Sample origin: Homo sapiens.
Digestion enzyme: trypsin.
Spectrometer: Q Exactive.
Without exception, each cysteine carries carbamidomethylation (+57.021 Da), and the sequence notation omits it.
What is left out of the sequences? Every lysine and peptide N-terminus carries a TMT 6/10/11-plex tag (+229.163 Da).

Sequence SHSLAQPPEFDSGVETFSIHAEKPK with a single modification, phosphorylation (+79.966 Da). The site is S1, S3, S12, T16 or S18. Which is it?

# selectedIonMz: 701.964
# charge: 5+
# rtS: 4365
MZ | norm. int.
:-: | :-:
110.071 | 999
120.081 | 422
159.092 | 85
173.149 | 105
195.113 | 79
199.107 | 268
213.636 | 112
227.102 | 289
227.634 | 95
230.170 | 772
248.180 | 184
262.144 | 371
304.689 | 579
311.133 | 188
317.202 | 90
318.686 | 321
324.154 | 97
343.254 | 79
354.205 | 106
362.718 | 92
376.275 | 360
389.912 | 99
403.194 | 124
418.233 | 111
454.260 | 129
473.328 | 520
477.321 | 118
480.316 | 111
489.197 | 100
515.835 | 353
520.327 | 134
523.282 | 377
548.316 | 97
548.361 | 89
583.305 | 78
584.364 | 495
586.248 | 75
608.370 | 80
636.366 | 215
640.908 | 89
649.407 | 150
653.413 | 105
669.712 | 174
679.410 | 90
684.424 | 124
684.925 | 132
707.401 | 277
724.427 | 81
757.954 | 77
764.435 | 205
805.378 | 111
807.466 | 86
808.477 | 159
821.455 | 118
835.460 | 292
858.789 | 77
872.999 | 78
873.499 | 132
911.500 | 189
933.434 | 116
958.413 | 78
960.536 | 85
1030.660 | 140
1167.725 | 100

Localization to S3 is in line with b(2)^2+ at 227.634, b(1) at 317.202 and b(2) at 454.260; localization to S1 is not. Putting the modification on S3 matches b(3)^2+ at 311.133, b(5)^2+ at 403.194 and b(6) at 933.434; putting it on S12 does not. Supporting ion data: b(3)^2+ at 311.133, b(5)^2+ at 403.194 and y(10)^2+ at 808.477. Fit: S3, not T16. S3 is the modified position, so the peptide reads SHS(ph)LAQPPEFDSGVETFSIHAEKPK.

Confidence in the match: 0.99
Explained peaks: 110.071 (imm(H)), 120.081 (imm(F)), 195.113 (internal PP), 199.107 (internal PE-CO), 227.102 (internal PE), 227.634 (b(2)^2+), 230.170 (tag ion), 262.144 (b(3)-H3PO4^2+), 311.133 (b(3)^2+), 317.202 (b(1)), 318.686 (b(4)-H3PO4^2+), 324.154 (internal PPE), 354.205 (b(5)-H3PO4^2+), 376.275 (y(1)), 389.912 (y(6)^3+), 403.194 (b(5)^2+), 418.233 (b(6)-H3PO4^2+), 454.260 (b(2)), 473.328 (y(2)), 480.316 (y(4)^2+), 489.197 (internal PEFD), 515.835 (y(5)^2+), 523.282 (b(3)-H3PO4), 584.364 (y(6)^2+), 586.248 (internal PPEFD), 636.366 (b(4)-H3PO4), 640.908 (y(7)^2+), 684.424 (y(8)^2+), 684.925 (y(8)^2+ 13C), 707.401 (b(5)-H3PO4), 757.954 (y(9)^2+), 805.378 (b(5)), 808.477 (y(10)^2+), 835.460 (b(6)-H3PO4), 872.999 (y(11)^2+), 873.499 (y(11)^2+ 13C), 933.434 (b(6)), 1030.660 (y(5)), 1167.725 (y(6))